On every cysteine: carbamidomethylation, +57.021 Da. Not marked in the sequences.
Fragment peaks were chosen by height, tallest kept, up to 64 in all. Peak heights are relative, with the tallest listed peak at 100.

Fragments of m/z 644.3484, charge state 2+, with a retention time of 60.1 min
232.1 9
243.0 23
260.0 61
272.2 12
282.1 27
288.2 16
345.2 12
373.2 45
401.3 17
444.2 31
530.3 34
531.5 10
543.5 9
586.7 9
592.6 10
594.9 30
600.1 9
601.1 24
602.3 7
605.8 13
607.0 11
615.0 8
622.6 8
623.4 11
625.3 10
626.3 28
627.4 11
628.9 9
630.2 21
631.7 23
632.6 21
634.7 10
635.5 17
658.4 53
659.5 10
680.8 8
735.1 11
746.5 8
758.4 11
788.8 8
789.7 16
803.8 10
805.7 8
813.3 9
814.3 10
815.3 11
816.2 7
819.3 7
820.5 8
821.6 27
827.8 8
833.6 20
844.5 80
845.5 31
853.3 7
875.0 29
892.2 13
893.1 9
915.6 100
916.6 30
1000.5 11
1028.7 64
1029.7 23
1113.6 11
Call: VCIAWQELLR
Estimated probability: 99%
Formula: C58H94N16O15S; Precursor mass error: +1.3 ppm; Share of listed intensity explained: 58%; Backbone bonds with an ion: 9 of 9; Species: Trypanosoma brucei; Measured neutral mass: 1286.682 Da; Order not shown by the fragments: none
Peaks accounted for: a2 at 232.1 | b2 at 260.0 | y2 at 288.2 | a3 at 345.2 | b3 at 373.2 | y3 at 401.3 | b4 at 444.2 | y4 at 530.3 | y4 isotope at 531.5 | y9 2+ at 594.9 | b5 at 630.2 | parent-H2O 2+ at 635.5 | y5 at 658.4 | y5 isotope at 659.5 | b6 at 758.4 | y6 at 844.5 | y6 isotope at 845.5 | y7 at 915.6 | y7 isotope at 916.6 | b8 at 1000.5 | y8 at 1028.7 | y8 isotope at 1029.7 | b9 at 1113.6

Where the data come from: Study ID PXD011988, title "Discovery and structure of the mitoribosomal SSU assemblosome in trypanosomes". organism=Trypanosoma brucei brucei TREU927. The protein sample was treated with trypsin for digestion. Tandem mass spectra were obtained on LTQ Orbitrap Elite. Fragment m/z values are accurate only to about 0.5.